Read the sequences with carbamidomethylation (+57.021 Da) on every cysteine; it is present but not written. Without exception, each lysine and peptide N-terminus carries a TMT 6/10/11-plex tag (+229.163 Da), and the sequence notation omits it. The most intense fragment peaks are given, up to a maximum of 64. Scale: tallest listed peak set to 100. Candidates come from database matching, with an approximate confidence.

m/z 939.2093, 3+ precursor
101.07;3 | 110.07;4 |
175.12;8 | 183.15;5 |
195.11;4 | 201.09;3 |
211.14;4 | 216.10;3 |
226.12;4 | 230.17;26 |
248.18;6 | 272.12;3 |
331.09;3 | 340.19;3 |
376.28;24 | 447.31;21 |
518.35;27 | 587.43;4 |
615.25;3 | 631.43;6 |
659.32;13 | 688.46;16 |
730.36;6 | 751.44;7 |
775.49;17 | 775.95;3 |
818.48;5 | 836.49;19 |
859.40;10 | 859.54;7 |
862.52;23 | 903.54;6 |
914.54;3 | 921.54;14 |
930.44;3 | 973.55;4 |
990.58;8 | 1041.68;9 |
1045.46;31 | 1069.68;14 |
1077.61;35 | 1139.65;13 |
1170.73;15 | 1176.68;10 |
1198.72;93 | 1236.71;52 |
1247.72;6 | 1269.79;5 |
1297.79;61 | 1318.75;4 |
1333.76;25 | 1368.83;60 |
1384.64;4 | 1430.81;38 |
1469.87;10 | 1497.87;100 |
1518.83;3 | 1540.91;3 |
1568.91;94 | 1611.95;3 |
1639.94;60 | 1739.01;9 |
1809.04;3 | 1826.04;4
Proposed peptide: KSQGPLEVAEAAVSQSSGLAAK 99%
Mods: only the fixed ones
Elemental formula: C114[13C]12H214N29[15N]3O39
Monoisotopic mass: 2814.6060 Da
Explained intensity: 74%
Backbone bonds with an ion: 18 of 21
Protein: Core histone macro-H2A.2 (MACROH2A2, Q9P0M6)
Protein positions: 250-271
Organism: Homo sapiens
Measured neutral mass: 2814.606 Da
Annotation: 376.28 is y1, 447.31 is y2, 518.35 is y3, 631.43 is y4, 688.46 is y5, 775.49 is y6, 862.52 is y7, 990.58 is y8, 1077.61 is y9, 1176.68 is y10, 1247.72 is y11, 1318.75 is y12, 1518.83 is y14, 587.43 is b1, 859.54 is b4, 1069.68 is b6, 1198.72 is b7, 1297.79 is b8, 1368.83 is b9, 1497.87 is b10, 1568.91 is b11, 1639.94 is b12, 1739.01 is b13, 1826.04 is b14, 973.55 is y8-NH3, 775.95 is b11-H2O^2+, 1041.68 is a6, 1170.73 is a7, 1269.79 is a8, 1469.87 is a10, 1540.91 is a11, 1611.95 is a12, 183.15 is internal PL-CO, 201.09 is internal AE, 211.14 is internal PL, 216.10 is internal SQ, 272.12 is internal AEA, 340.19 is internal PLE, 101.07 is immonium Q, 230.17 is tag ion

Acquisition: The specimen is from Homo sapiens. Conditions of this sample: material: esophageal biopsy; multiplexed: Barrett's esophagus, paired adjacent normal and non-Barrett's control biopsies. Digestion of the proteins employed trypsin. Mass spectrometer used: Q Exactive HF-X. Processing: isotope clusters collapsed and converted to charge 1; other peaks left as measured.